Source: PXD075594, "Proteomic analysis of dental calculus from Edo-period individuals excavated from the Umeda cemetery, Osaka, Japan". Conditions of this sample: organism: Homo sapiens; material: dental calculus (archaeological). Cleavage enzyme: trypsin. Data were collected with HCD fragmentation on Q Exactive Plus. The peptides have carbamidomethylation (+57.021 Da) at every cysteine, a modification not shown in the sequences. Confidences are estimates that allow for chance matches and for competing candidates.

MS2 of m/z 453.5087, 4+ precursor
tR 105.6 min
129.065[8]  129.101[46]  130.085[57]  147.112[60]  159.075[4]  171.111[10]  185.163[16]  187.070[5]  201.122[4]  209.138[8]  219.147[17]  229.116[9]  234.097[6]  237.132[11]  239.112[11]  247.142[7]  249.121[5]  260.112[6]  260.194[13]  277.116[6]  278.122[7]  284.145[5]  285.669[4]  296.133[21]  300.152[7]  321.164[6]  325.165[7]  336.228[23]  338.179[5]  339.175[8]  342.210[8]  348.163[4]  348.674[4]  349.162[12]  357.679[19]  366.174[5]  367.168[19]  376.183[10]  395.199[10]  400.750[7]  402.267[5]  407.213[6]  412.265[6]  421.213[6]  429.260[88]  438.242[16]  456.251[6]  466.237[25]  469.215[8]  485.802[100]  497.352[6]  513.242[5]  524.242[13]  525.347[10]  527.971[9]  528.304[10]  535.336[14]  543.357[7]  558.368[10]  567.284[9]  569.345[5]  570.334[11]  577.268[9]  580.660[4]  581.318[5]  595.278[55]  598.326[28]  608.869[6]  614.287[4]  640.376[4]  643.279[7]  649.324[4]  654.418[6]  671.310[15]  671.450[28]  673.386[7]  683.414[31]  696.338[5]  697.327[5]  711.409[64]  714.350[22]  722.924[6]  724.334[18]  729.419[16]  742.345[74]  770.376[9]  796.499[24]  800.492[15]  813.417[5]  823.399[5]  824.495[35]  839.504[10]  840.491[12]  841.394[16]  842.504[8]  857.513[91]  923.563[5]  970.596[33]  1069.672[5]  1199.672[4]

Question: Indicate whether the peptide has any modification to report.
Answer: Yep: deamidation on Q11.

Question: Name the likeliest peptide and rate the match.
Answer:
1) AGTHVEFVLGQ(deam)IRAALK | 99%

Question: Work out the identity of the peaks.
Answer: {"y1": 147.11, "y2": 260.19, "y4": 402.27, "y5": 558.37, "y6": 671.45, "y6²⁺": 336.23, "y7": 800.49, "y7²⁺": 400.75, "y8": 857.51, "y8²⁺": 429.26, "y9": 970.60, "y9²⁺": 485.80, "y10": 1069.67, "y10²⁺": 535.34, "y11²⁺": 608.87, "y12²⁺": 673.39, "y13²⁺": 722.92, "y14³⁺": 527.97, "y16³⁺": 580.66, "b2": 129.07, "b4": 367.17, "b5": 466.24, "b6": 595.28, "b7": 742.35, "b8²⁺": 421.21, "y1-H2O": 129.10, "y1-NH3": 130.09, "y6-NH3": 654.42, "y8-NH3": 840.49, "b4-H2O": 349.16, "b6-H2O": 577.27, "b7-H2O": 724.33, "b8-H2O": 823.40, "a4": 339.18, "a5": 438.24, "a6": 567.28, "a7": 714.35, "int. GT": 159.08, "int. LG": 171.11, "int. GQ(deam)": 187.07, "int. VE-CO": 201.12, "int. HV-CO": 209.14, "int. FV-CO": 219.15, "int. VE": 229.12, "int. HV": 237.13, "int. TH": 239.11, "int. FV": 247.14, "int. EF-CO": 249.12, "int. EF": 277.12, "int. GTH-H2O": 278.12, "int. GTH": 296.13, "int. LGQ(deam)": 300.15, "int. THV": 338.18, "int. HVE-H2O": 348.16, "int. HVE": 366.17, "int. VEF": 376.18, "int. GTHV": 395.20, "int. IRAA": 412.27, "int. GQ(deam)IR": 456.25, "int. HVEF": 513.24, "y14³⁺+i": 528.30}

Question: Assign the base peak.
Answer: Ion: y9²⁺. m/z: 485.802. Corresponds to the last 9 residues (LGQIRAALK), charge 2+.

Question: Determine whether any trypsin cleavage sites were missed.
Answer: Total missed: 1 (after R13).

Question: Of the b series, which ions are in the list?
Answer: b2, b4, b5, b6, b7 and b8.

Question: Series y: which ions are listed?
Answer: y1, y2, y4, y5, y6, y7, y8, y9, y10, y11, y12, y13, y14 and y16.